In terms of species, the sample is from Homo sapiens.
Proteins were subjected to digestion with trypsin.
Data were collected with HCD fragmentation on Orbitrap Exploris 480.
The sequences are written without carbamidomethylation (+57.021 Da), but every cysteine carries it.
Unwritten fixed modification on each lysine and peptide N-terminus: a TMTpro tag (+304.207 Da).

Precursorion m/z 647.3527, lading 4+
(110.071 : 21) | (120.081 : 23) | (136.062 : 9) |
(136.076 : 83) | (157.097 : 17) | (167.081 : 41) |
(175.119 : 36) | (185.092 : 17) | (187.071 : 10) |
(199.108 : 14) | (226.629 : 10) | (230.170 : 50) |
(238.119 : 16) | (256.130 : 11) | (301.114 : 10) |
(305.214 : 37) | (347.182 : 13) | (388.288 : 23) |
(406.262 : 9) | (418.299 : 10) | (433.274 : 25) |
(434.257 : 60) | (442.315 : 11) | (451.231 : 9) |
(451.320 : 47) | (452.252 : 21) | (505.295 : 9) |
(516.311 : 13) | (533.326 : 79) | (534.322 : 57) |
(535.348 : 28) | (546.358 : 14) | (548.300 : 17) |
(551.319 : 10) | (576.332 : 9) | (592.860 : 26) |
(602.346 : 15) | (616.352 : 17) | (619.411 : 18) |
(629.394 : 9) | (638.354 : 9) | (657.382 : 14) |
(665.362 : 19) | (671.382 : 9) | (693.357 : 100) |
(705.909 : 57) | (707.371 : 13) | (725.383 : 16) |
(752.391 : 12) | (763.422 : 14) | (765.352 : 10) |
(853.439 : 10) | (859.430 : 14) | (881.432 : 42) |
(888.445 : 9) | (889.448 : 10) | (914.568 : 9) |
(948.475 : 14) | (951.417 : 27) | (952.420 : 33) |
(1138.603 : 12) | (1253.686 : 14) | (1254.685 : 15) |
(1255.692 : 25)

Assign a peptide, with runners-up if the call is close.
#1 EVCPSAIDPEDGEKK (99%)

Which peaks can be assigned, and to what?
[(238.119, "int(PSA-18)"), (256.130, "int(PSA)"), (305.214, "tag ion"), (406.262, "a_1"), (434.257, "b_1"), (442.315, "y_2^2"), (451.320, "y_1"), (533.326, "b_2"), (535.348, "y_4^2"), (592.860, "y_5^2"), (657.382, "y_6^2"), (665.362, "a_3"), (693.357, "b_3"), (705.909, "y_7^2"), (763.422, "y_8^2"), (859.430, "b_5-18"), (948.475, "b_6")]
Probably mixed in: M[+15.9949]VSSYVGENAEFER (3+, m/z 646.65): y_1 175.119, y_3 451.231, b_2 551.319, b_3 638.354, b_4 725.383, y_6 765.352, b_5 888.445, y_8 951.417